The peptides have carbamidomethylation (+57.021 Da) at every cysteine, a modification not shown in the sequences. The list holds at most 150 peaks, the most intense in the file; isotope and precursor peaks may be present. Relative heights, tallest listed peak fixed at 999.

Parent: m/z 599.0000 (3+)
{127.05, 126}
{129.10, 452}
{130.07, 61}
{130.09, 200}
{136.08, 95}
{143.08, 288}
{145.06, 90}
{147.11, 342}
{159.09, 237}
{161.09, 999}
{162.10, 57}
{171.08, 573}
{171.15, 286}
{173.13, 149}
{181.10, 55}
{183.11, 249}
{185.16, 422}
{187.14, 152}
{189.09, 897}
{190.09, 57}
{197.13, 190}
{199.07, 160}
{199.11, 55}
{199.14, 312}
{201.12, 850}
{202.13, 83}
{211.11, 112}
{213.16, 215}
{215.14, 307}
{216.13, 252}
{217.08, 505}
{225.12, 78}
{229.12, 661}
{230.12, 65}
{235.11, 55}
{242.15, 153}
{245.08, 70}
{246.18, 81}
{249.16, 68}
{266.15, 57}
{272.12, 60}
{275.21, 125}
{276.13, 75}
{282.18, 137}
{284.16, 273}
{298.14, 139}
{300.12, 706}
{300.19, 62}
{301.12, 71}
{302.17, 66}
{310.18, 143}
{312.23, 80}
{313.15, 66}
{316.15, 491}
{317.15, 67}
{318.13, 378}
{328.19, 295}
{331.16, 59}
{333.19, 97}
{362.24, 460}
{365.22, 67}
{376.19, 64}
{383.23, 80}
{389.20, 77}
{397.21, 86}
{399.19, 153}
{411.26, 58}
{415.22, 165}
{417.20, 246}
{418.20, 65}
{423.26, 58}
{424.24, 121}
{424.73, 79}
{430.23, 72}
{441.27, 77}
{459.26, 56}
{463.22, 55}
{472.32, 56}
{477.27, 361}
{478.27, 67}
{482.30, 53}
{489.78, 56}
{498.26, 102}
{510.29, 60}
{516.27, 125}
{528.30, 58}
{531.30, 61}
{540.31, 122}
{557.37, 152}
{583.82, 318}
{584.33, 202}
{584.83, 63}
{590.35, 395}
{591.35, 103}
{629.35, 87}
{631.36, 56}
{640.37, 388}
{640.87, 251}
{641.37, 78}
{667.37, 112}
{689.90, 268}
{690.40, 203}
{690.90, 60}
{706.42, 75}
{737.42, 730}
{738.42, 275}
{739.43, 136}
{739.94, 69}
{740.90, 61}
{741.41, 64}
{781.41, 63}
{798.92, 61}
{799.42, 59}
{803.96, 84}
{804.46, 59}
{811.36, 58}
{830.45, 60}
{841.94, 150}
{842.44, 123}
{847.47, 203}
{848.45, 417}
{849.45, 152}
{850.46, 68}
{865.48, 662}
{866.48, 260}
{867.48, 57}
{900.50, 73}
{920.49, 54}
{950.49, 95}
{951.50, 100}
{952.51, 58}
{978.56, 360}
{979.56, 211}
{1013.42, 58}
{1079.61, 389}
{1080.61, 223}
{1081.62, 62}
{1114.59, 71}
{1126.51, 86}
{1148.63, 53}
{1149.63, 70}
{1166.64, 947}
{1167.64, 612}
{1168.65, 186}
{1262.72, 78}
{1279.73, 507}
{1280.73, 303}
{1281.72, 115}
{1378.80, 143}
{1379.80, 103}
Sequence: TSEVVLSTIQFLDSKK
How sure: 0.99
Error: +0.4 ppm
Measured neutral mass: 1793.978 Da
Annotation:
y1-H2O	129.10
y1-NH3	130.09
y1	147.11
a2	161.09
a2 13C	162.10
b2-H2O	171.08
internal-VV-CO	171.15
internal-LS-CO	173.13
internal-LS-H2O	183.11
internal-VL-CO	185.16
internal-TI-CO	187.14
b2	189.09
b2 13C	190.09
internal-TI-H2O	197.13
internal-SE-H2O	199.07
internal-VV	199.14
internal-LS	201.12
internal-LS 13C	202.13
internal-EV-H2O	211.11
internal-VL	213.16
internal-TI	215.14
internal-SK	216.13
internal-SE	217.08
internal-EV	229.12
internal-EV 13C	230.12
internal-IQ	242.15
y2	275.21
internal-QF	276.13
internal-VLS-H2O	282.18
internal-LST-H2O	284.16
internal-SEV-H2O	298.14
b3-H2O	300.12
internal-VLS	300.19
b3-H2O 13C	301.12
internal-LST	302.17
internal-EVV-H2O	310.18
internal-VVL	312.23
internal-DSK-H2O	313.15
internal-SEV	316.15
internal-SEV 13C	317.15
b3	318.13
internal-EVV	328.19
internal-DSK	331.16
y3	362.24
internal-FLD	376.19
a4	389.20
b4-H2O	399.19
internal-SEVV	415.22
b4	417.20
b4 13C	418.20
y7-H2O++	424.24
y7-NH3++	424.73
internal-STIQ	430.23
internal-EVVL	441.27
y4-H2O	459.26
internal-FLDS	463.22
y4	477.27
y4 13C	478.27
y8++	489.78
b5-H2O	498.26
b5	516.27
y9-H2O++	531.30
y9++	540.31
y10++	583.82
y10++ 13C	584.33
y10++ 13C2	584.83
y5	590.35
y5 13C	591.35
b6	629.35
y11-H2O++	631.36
y11++	640.37
y11++ 13C	640.87
y11++ 13C2	641.37
y12++	689.90
y12++ 13C	690.40
y12++ 13C2	690.90
y6	737.42
y6 13C	738.42
y14++	803.96
y14++ 13C	804.46
y15++	847.47
y7-NH3	848.45
y7-NH3 13C	849.45
y7-NH3 13C2	850.46
y7	865.48
y7 13C	866.48
y7 13C2	867.48
y8	978.56
y8 13C	979.56
y9	1079.61
y9 13C	1080.61
y9 13C2	1081.62
y10-H2O	1148.63
y10-H2O 13C	1149.63
y10	1166.64
y10 13C	1167.64
y10 13C2	1168.65
y11	1279.73
y11 13C	1280.73
y12	1378.80
y12 13C	1379.80

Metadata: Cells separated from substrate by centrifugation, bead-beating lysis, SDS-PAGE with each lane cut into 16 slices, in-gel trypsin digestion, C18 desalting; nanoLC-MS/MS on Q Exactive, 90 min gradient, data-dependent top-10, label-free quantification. Sample conditions: organism: SEM1b microbial consortium (Ruminiclostridium thermocellum, Coprothermobacter proteolyticus, Methanothermobacter thermautotrophicus and others); material: cells from culture; medium: spruce cellulose medium; time: 13 h. The proteins had been digested by trypsin. Setup: Q Exactive, HCD.